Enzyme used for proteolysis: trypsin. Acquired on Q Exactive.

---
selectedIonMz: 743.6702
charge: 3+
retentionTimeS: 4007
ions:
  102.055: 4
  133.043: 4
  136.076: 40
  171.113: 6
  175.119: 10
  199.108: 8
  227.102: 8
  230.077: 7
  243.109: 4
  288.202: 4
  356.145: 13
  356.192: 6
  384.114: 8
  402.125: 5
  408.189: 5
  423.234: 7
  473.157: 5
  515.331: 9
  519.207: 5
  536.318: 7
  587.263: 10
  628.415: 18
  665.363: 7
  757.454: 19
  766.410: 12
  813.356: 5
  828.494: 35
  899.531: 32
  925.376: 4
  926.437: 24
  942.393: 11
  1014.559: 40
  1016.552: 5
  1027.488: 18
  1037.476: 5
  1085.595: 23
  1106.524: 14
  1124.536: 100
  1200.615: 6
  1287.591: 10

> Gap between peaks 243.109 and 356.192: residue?
The residue mass of leucine or isoleucine (L/I) is 113.084, which matches the gap of 113.083.

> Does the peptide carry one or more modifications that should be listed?
Yes (carbamidomethylation on C4 and carbamidomethylation on C12).

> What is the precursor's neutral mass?
First m/z − 1.00728, then × 3: 2227.989 Da.

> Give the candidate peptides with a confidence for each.
QNLC[Carbamidomethyl]APEEYPTC[Carbamidomethyl]TEITFR
Confidence: 99%

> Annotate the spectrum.
ion	m/z
y9	1124.54
imm Y	136.08
y7	926.44
y8	1027.49
y9-H2O	1106.52
PEE internal	356.15
y6	766.41
b8	942.39
b5	587.26
y10	1287.59
y1	175.12
PE internal	227.10
PT internal	199.11
y4	536.32
y5	665.36
y3	423.23
b3	356.19
PT-CO internal	171.11
PEEY internal	519.21
b7	813.36
b2	243.11
imm E	102.06
b8-NH3	925.38
imm C(cam)	133.04
Apparently also in the isolation window: GGDGDADAAELNLLR, charge 2, m/z 743.86; its peaks: b3 230.08, y2 288.20, b5 402.13, y4 515.33, y5 628.42, y6 757.45, y7 828.49, y8 899.53, y9 1014.56, y10 1085.60, y11 1200.62